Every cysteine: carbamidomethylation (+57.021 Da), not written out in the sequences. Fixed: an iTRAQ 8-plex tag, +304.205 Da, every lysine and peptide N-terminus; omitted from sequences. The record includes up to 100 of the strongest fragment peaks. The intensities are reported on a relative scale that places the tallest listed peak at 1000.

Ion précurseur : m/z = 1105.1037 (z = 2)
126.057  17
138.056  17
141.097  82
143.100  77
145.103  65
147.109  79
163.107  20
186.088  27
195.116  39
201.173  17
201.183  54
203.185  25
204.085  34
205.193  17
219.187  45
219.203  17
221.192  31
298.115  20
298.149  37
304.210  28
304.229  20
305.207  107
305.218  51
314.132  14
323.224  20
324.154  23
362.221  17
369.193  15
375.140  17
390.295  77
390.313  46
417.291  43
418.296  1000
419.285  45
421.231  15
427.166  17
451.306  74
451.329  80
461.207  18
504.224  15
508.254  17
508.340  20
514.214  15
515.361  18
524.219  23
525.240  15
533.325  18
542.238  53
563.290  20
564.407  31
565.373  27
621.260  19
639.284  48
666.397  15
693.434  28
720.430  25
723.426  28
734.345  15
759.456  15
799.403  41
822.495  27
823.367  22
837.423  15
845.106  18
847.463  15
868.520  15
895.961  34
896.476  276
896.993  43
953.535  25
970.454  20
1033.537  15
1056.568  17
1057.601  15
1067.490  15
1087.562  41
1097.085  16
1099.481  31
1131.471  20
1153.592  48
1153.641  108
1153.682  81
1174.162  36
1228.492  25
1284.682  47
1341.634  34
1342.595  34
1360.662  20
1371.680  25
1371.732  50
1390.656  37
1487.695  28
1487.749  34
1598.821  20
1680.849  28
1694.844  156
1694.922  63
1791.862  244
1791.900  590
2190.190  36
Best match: IPPPESMPSFEEIK
Conf.: very high, 99%
Calculated mass: 2208.1962 Da
Bond coverage: 10 of 13
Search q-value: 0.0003
Protein: Uncharacterized protein (Ahy_A04g017068, A0A445D9V5)
Residues: 343-356
Precursor neutral mass: 2208.193 Da
Peak assignments: int. PES = 314.132; int. PPE = 324.154; a_1 = 390.295; b_1 = 418.296; y_2 = 564.407; int. PPPESM = 639.284; y_3 = 693.434; y_11^2 = 799.403; y_4 = 822.495; y_13^2 = 896.476; b_7 = 1056.568; b_8 = 1153.641; y_8 = 1284.682; y_9 = 1371.732; y_12 = 1694.844; y_13 = 1791.900

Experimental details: The sample analysed here came from Arachis hypogaea. Sample conditions: run type: fraction series; material: shell; extract: high-pH reversed-phase peptide fraction; itraq channels: mixed treatment conditions. Digestion protease: trypsin. Acquisition was done on TripleTOF 5600.